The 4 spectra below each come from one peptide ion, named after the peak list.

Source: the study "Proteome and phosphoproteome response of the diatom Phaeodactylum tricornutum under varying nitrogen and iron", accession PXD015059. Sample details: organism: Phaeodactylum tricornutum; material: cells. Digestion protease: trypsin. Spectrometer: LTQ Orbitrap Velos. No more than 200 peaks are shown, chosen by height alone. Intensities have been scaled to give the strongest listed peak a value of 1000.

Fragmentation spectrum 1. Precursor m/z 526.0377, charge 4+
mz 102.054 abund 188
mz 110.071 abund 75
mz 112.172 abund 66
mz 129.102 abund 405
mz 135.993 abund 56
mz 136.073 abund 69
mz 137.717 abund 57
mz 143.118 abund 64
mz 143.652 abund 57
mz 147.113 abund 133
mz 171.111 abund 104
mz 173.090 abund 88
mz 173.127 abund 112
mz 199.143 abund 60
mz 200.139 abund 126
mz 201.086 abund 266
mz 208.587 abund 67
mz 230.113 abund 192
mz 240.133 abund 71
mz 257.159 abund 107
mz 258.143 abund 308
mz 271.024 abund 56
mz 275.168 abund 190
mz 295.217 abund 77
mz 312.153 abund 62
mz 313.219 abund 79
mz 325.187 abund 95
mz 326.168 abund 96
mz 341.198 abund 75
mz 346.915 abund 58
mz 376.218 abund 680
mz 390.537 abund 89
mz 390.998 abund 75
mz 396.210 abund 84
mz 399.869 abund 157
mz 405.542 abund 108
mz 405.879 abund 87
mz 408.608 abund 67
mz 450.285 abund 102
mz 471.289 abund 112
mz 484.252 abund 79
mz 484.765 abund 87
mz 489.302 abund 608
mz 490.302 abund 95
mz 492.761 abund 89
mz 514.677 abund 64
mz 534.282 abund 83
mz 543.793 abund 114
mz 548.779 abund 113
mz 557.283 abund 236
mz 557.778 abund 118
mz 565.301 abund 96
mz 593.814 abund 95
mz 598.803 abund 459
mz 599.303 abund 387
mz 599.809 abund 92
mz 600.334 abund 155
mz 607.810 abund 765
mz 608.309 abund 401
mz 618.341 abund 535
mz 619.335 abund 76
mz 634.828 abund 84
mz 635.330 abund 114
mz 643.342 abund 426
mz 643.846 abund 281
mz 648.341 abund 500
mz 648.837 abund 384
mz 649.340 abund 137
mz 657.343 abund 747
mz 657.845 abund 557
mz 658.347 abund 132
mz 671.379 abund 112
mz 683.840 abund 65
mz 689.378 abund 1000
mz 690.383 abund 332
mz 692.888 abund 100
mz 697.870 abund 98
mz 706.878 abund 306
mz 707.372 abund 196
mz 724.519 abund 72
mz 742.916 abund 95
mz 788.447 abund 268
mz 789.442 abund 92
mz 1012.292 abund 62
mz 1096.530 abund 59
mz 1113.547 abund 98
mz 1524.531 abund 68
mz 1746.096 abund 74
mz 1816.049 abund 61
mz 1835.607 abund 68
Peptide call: AKLHDKYQETVVAELTQK [0.99]
Chemical formula: C93H153N25O30
Annotation:
imm. E	102.054
imm. H	110.071
y(1)-H2O	129.102
imm. Y	136.073
int VA-CO	143.118
y(1)	147.113
int VA	171.111
int AE-CO	173.090
int VV	199.143
b(2)	200.139
int AE	201.086
int TQ	230.113
y(2)-H2O	257.159
y(2)-NH3	258.143
y(2)	275.168
b(3)-H2O	295.217
b(3)	313.219
y(3)	376.218
b(10)^3+	405.542
b(10)^3+ isotope	405.879
b(4)	450.285
y(4)-H2O	471.289
b(8)-NH3^2+	484.252
y(4)	489.302
y(4) isotope	490.302
b(8)^2+	492.761
b(9)-NH3^2+	548.779
b(9)^2+	557.283
b(5)	565.301
b(10)-H2O^2+	598.803
b(10)-H2O^2+ isotope	599.303
b(10)-H2O^2+ 2nd isotope	599.809
y(5)-H2O	600.334
b(10)^2+	607.810
b(10)^2+ isotope	608.309
y(5)	618.341
b(11)-H2O^2+	648.341
b(11)-H2O^2+ isotope	648.837
b(11)-H2O^2+ 2nd isotope	649.340
b(11)^2+	657.343
b(11)^2+ isotope	657.845
b(11)^2+ 2nd isotope	658.347
y(6)-H2O	671.379
y(6)	689.378
y(6) isotope	690.383
b(12)-H2O^2+	697.870
b(12)^2+	706.878
y(7)	788.447
b(9)-NH3	1096.530
b(9)	1113.547

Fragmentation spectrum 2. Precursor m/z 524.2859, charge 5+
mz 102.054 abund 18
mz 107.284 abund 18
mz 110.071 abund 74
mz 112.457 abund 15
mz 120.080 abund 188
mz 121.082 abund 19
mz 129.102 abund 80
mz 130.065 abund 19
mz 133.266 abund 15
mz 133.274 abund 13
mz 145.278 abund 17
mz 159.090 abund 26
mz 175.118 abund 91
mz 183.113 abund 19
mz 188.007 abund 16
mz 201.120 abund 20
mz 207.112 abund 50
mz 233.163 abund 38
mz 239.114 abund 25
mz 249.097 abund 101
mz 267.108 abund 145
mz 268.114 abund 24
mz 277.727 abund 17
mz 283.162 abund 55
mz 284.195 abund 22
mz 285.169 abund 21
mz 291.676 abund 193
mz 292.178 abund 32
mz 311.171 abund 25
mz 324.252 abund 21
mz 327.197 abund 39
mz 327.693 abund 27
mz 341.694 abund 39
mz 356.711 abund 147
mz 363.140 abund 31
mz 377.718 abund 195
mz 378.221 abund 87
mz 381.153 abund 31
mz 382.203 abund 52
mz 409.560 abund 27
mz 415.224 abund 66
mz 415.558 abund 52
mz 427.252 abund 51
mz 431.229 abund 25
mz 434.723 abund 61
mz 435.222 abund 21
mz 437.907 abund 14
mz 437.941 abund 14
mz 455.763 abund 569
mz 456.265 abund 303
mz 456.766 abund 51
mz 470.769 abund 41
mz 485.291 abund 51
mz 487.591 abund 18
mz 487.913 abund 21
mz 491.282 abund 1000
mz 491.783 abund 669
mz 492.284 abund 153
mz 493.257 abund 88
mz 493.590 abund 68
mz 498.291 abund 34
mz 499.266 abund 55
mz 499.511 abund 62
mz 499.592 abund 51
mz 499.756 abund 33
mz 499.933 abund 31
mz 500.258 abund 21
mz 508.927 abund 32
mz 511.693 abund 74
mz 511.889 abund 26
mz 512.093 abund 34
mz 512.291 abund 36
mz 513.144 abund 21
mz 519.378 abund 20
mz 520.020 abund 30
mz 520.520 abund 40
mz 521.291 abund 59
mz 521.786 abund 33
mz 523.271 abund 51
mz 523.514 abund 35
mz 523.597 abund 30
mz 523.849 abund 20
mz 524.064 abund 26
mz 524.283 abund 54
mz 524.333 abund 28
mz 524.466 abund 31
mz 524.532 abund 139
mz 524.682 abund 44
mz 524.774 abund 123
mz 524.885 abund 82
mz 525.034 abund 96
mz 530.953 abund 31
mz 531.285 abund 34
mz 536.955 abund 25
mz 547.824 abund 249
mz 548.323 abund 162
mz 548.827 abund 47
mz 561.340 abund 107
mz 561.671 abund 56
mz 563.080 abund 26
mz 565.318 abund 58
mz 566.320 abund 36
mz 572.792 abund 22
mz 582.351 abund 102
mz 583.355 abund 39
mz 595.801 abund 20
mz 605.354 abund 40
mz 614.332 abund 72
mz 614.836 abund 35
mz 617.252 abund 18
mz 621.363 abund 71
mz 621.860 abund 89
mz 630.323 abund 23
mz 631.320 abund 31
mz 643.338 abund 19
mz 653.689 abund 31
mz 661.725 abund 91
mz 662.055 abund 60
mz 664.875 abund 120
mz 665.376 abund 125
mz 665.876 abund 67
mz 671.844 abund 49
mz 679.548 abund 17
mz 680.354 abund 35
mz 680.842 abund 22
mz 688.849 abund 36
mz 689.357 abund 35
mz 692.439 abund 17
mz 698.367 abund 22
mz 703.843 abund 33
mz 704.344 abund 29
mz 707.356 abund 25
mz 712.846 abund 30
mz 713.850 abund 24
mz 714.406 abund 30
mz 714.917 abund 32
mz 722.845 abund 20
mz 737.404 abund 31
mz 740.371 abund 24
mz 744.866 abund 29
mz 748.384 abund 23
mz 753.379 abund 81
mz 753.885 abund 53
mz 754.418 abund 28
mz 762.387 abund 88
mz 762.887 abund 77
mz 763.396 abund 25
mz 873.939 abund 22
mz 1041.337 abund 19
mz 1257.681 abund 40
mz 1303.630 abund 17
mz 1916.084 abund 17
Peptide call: EHNSGANRKPVVSFIAGVTAPPGRR [0.99]
Chemical formula: C113H185N39O33
Annotation:
a(1)	102.054
imm. H	110.071
imm. F	120.080
imm. F isotope	121.082
y(1)	175.118
a(2)	239.114
b(2)-H2O	249.097
b(2)	267.108
b(2) isotope	268.114
y(5)-NH3^2+	283.162
y(8)^3+	285.169
y(5)^2+	291.676
y(5)^2+ isotope	292.178
y(6)^2+	327.197
b(3)-H2O	363.140
y(7)^2+	377.718
y(7)^2+ isotope	378.221
b(3)	381.153
y(8)^2+	427.252
y(9)^2+	455.763
y(9)^2+ isotope	456.265
y(9)^2+ 2nd isotope	456.766
y(4)	485.291
y(10)^2+	491.282
y(10)^2+ isotope	491.783
y(10)^2+ 2nd isotope	492.284
prec^5+	524.283
y(11)^2+	547.824
y(11)^2+ isotope	548.323
y(11)^2+ 2nd isotope	548.827
y(5)-NH3	565.318
y(5)-NH3 isotope	566.320
y(5)	582.351
y(5) isotope	583.355
b(11)^2+	595.801
y(12)^2+	621.363
y(12)^2+ isotope	621.860
y(13)^2+	664.875
y(13)^2+ isotope	665.376
y(13)^2+ 2nd isotope	665.876
b(13)^2+	688.849
b(13)^2+ isotope	689.357
y(14)^2+	714.406
y(7)-NH3	737.404
b(14)-H2O^2+	753.379
b(14)-H2O^2+ isotope	753.885
y(7)	754.418
b(14)^2+	762.387
b(14)^2+ isotope	762.887
b(17)-H2O^2+	873.939

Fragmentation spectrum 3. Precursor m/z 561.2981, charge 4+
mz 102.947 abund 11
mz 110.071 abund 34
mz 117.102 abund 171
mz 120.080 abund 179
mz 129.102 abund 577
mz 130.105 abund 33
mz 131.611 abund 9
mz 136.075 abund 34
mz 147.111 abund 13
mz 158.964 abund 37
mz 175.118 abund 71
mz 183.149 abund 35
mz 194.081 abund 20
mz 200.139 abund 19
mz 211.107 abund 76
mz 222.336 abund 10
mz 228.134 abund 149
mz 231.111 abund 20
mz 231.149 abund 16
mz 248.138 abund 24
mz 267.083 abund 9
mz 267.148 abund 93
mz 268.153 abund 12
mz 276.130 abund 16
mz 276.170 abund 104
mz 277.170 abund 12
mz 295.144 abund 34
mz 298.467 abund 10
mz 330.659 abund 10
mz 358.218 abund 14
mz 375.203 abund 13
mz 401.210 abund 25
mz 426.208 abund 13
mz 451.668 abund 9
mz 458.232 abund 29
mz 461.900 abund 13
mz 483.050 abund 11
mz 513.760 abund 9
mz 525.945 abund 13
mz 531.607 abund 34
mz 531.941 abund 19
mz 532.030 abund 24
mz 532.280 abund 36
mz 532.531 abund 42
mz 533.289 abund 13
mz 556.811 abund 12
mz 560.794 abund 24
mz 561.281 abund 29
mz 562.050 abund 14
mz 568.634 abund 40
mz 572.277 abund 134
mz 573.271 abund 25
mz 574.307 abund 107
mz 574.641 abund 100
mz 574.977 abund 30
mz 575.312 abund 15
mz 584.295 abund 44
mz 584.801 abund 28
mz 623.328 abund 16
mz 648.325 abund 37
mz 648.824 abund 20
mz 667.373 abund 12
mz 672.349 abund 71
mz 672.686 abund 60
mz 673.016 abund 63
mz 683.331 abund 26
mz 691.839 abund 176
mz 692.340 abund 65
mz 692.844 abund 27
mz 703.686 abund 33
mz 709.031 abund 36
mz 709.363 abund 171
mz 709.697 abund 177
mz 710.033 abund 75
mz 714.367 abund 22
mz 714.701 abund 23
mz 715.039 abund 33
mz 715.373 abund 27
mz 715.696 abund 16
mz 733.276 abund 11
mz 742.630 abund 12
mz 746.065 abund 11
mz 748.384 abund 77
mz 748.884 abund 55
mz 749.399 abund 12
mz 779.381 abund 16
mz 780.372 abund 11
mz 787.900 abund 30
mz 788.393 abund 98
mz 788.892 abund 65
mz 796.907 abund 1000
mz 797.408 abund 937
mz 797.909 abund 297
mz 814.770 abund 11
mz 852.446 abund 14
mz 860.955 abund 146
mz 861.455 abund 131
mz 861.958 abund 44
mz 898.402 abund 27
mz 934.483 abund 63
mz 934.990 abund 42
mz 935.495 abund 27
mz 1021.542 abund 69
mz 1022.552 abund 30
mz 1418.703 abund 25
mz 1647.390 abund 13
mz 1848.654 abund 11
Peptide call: VQFFKPISQLRPNDNGPER [0.99]
Chemical formula: C100H156N30O29
Annotation:
imm. F	120.080
y(1)	175.118
a(2)	200.139
b(2)-NH3	211.107
b(2)	228.134
int FF-CO	267.148
int FF-CO isotope	268.153
int FK	276.170
int FF	295.144
b(3)	375.203
y(3)	401.210
y(4)	458.232
y(14)^3+	531.607
y(14)^3+ isotope	531.941
y(14)^3+ 2nd isotope	532.280
y(5)	572.277
y(15)^3+	574.307
y(15)^3+ isotope	574.641
y(15)^3+ 2nd isotope	574.977
y(15)^3+ 3rd isotope	575.312
y(10)^2+	584.295
y(10)^2+ isotope	584.801
y(16)^3+	623.328
y(11)^2+	648.325
y(11)^2+ isotope	648.824
y(17)^3+	672.349
y(17)^3+ isotope	672.686
y(17)^3+ 2nd isotope	673.016
y(12)-NH3^2+	683.331
y(12)^2+	691.839
y(12)^2+ isotope	692.340
y(12)^2+ 2nd isotope	692.844
y(13)^2+	748.384
y(13)^2+ isotope	748.884
y(14)-H2O^2+	787.900
y(14)-NH3^2+	788.393
y(14)-NH3^2+ isotope	788.892
y(14)^2+	796.907
y(14)^2+ isotope	797.408
y(14)^2+ 2nd isotope	797.909
y(15)-NH3^2+	852.446
y(15)^2+	860.955
y(15)^2+ isotope	861.455
y(15)^2+ 2nd isotope	861.958
y(8)	898.402
y(16)^2+	934.483
y(16)^2+ isotope	934.990
y(16)^2+ 2nd isotope	935.495

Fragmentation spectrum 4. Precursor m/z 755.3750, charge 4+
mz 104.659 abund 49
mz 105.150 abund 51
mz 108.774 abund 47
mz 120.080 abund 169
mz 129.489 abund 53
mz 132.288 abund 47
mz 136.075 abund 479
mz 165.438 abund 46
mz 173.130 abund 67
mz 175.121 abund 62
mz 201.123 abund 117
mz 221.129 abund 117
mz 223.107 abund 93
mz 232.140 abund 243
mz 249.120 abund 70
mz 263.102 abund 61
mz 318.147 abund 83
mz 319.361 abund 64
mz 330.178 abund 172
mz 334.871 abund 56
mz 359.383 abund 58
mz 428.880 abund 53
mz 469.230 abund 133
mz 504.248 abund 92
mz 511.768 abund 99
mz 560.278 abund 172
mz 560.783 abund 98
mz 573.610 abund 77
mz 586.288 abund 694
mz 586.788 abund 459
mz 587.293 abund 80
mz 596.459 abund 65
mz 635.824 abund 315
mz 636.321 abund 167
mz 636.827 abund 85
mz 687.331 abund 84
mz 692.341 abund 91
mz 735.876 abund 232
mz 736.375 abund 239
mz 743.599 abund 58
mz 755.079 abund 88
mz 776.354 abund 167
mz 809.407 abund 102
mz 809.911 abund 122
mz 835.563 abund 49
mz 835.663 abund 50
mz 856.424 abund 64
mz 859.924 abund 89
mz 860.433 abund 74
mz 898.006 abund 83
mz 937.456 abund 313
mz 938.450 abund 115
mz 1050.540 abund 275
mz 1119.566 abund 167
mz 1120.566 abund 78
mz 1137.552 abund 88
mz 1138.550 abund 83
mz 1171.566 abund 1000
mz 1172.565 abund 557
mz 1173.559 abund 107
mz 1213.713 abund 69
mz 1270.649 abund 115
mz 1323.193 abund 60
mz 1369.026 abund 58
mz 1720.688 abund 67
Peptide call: LPFAHAQDGISYTFSIVPNALGKDEDGR [0.90]
Chemical formula: C135H204N36O43
Annotation:
imm. F	120.080
imm. Y	136.075
int IS-CO	173.130
y(1)	175.121
int IS	201.123
y(2)	232.140
b(9)^2+	469.230
b(11)-H2O^2+	560.278
b(11)-H2O^2+ isotope	560.783
y(11)^2+	586.288
y(11)^2+ isotope	586.788
y(11)^2+ 2nd isotope	587.293
y(12)^2+	635.824
y(12)^2+ isotope	636.321
y(12)^2+ 2nd isotope	636.827
b(13)-H2O^2+	692.341
y(14)^2+	735.876
y(14)^2+ isotope	736.375
y(7)	776.354
y(15)^2+	809.407
y(15)^2+ isotope	809.911
y(16)^2+	859.924
y(16)^2+ isotope	860.433
b(9)	937.456
b(10)	1050.540
b(11)-H2O	1119.566
b(11)-H2O isotope	1120.566
b(11)	1137.552
b(11) isotope	1138.550
y(11)	1171.566
y(11) isotope	1172.565
y(11) 2nd isotope	1173.559
y(12)	1270.649